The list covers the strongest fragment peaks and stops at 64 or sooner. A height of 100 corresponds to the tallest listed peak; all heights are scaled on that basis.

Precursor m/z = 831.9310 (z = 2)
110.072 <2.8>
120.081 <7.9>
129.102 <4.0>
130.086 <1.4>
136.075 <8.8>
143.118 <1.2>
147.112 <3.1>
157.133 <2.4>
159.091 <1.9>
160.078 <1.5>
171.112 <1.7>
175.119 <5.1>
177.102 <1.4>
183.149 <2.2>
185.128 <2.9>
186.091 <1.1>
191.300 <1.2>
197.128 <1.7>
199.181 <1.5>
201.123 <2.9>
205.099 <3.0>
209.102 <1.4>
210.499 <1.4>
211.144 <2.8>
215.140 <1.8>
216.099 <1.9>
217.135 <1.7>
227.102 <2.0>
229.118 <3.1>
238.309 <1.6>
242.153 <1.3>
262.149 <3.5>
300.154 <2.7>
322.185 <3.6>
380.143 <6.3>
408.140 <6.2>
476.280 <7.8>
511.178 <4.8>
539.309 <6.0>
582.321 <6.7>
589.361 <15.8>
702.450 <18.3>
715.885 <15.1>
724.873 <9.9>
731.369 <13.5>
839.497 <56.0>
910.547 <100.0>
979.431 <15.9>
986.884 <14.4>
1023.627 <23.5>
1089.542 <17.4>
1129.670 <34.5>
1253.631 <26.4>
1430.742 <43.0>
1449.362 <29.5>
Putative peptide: MTYDEIAHILSTLR (0.99)
Modifications: none; Precursor mass error: +1.7 ppm; Backbone bonds with an ion: 9 of 13; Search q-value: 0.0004; Residues whose order the peaks leave open: M1-T2, Y3-D4, S11-L13
Peak labels: 910.547 y8 | 839.497 y7 | 1430.742 y12 | 1023.627 y9 | 702.450 y6 | 589.361 y5 | 715.885 y12++ | 136.075 imm(Y) | 476.280 y4 | 380.143 int. TYD | 408.140 int. YDE | 175.119 y1 | 511.178 b4 | 322.185 int. IAH | 205.099 a2 | 185.128 int. IA | 201.123 int. LS | 110.072 imm(H) | 157.133 int. IA-CO | 215.140 int. TL | 197.128 int. TL-H2O | 209.102 int. AH

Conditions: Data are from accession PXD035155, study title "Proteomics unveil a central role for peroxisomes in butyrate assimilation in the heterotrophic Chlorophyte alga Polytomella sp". Taxonomy: Polytomella sp. SAG 198.80. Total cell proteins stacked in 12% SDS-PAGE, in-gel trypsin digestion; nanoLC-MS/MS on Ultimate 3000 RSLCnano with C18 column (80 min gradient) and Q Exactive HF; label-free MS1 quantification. enzyme=trypsin. Analysis was carried out on Q Exactive HF.